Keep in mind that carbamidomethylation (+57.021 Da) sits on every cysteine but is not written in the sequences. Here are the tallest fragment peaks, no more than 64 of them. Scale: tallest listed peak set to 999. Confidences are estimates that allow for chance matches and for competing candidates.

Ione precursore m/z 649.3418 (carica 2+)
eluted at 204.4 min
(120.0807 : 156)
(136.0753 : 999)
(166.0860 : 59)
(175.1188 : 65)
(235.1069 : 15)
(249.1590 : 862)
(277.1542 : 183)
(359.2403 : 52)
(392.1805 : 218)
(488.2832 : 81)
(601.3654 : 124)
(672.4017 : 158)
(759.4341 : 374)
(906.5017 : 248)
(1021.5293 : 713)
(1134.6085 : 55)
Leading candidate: YLDFSAIEALR (0.99)
Modified residues: none | Calculated monoisotopic mass: 1296.6714 Da | Intensity explained: 99% | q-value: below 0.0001 | Protein match: Bifunctional glutamine synthetase adenylyltransferase/adenylyl-removing enzyme (glnE, Q88QZ4) | Protein positions: 304-314 | Species: Pseudomonas putida | Stretches of unproven order: A9-L10
What each peak is:
* 120.0807 = F immonium
* 136.0753 = Y immonium
* 175.1188 = y1
* 235.1069 = int(FS)
* 249.1590 = a2
* 277.1542 = b2
* 359.2403 = y3
* 392.1805 = b3
* 488.2832 = y4
* 601.3654 = y5
* 672.4017 = y6
* 759.4341 = y7
* 906.5017 = y8
* 1021.5293 = y9
* 1134.6085 = y10

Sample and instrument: The sample is from Pseudomonas putida KT2440. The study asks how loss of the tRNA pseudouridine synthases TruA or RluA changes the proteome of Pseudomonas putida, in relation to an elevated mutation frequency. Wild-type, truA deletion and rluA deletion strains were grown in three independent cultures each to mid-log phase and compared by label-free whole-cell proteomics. Sample details: strain: PaW85 (KT2440 isogenic); material: whole cells; genotype: wild type; medium: M9 glucose + casamino acids; time: mid-log phase. The enzyme used for digestion was trypsin. Acquisition instrument: LTQ Orbitrap XL.